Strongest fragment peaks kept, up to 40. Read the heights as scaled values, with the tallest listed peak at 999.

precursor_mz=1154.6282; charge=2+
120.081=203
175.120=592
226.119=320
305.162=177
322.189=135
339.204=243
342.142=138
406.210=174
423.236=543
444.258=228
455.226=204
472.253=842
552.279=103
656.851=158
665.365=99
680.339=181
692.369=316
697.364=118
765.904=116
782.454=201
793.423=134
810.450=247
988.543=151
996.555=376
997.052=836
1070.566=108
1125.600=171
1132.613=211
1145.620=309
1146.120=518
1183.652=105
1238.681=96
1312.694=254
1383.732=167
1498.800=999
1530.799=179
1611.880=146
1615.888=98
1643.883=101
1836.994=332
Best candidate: LSDRPQLPYLEAFILETFR (prob. 0.99)
Molecular formula: C108H166N26O30; Cleavages seen: 14 of 18; Order not fixed by the main ion series: L1-D3, P5-Q6, P8-Y9
Marked peaks: 175.120 -> y1 | 322.189 -> y2 | 423.236 -> y3 | 552.279 -> y4 | 665.365 -> y5 | 996.555 -> y8 | 1125.600 -> y9 | 1238.681 -> y10 | 1498.800 -> y12 | 1611.880 -> y13 | 1836.994 -> y15 | 997.052 -> y16^2+ | 472.253 -> b4 | 697.364 -> b6 | 810.450 -> b7 | 1070.566 -> b9 | 1183.652 -> b10 | 1312.694 -> b11 | 656.851 -> b11^2+ | 1383.732 -> b12 | 692.369 -> b12^2+ | 1530.799 -> b13 | 765.904 -> b13^2+ | 1643.883 -> b14 | 305.162 -> y2-NH3 | 406.210 -> y3-NH3 | 988.543 -> y16-NH3^2+ | 455.226 -> b4-NH3 | 680.339 -> b6-NH3 | 793.423 -> b7-NH3 | 444.258 -> a4 | 782.454 -> a7 | 1615.888 -> a14 | 1145.620 -> p-H2O^2+ | 1146.120 -> p-NH3^2+ | 226.119 -> PQ internal | 339.204 -> PQL internal | 120.081 -> imm. F

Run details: Source species: Homo sapiens. The peptides come from proteins digested with trypsin. For these spectra the fragmentation method was HCD.